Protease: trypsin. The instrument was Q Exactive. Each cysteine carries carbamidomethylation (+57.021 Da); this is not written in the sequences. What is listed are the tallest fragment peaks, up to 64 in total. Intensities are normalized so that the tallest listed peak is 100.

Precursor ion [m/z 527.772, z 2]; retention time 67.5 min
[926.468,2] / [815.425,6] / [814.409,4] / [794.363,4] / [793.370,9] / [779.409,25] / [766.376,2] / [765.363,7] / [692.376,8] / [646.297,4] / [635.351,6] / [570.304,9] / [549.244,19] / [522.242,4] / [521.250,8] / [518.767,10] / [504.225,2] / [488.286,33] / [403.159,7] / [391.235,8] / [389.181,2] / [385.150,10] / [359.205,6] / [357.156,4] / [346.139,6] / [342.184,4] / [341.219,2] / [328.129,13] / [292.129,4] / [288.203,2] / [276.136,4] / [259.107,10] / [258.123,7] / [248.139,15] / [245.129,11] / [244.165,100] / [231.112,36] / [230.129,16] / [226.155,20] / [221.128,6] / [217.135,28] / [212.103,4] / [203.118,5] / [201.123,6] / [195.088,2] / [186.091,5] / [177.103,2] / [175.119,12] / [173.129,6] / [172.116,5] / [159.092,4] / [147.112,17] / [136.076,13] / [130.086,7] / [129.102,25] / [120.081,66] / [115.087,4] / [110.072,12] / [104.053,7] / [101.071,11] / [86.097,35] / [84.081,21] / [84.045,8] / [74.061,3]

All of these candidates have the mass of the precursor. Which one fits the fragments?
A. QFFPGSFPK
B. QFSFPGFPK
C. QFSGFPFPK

Choice C, QFSGFPFPK. How many b and y ions does each candidate match? 6 for A, 7 for B and 9 for C.

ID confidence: 0.99
Ion assignments:
147.112	y1
244.165	y2
391.235	y3
488.286	y4
635.351	y5
692.376	y6
779.409	y7
926.468	y8
276.136	b2
129.102	y1-H2O
130.086	y1-NH3
226.155	y2-H2O
258.123	b2-H2O
259.107	b2-NH3
346.139	b3-NH3
403.159	b4-NH3
549.244	b5-H2O
646.297	b6-H2O
793.370	b7-H2O
101.071	a1
248.139	a2
518.767	p-H2O++
217.135	internal FP-CO
245.129	internal FP
292.129	internal FSG
342.184	internal PFP
389.181	internal SGFP
84.045	immonium Q-NH3
84.081	immonium K-NH3
120.081	immonium F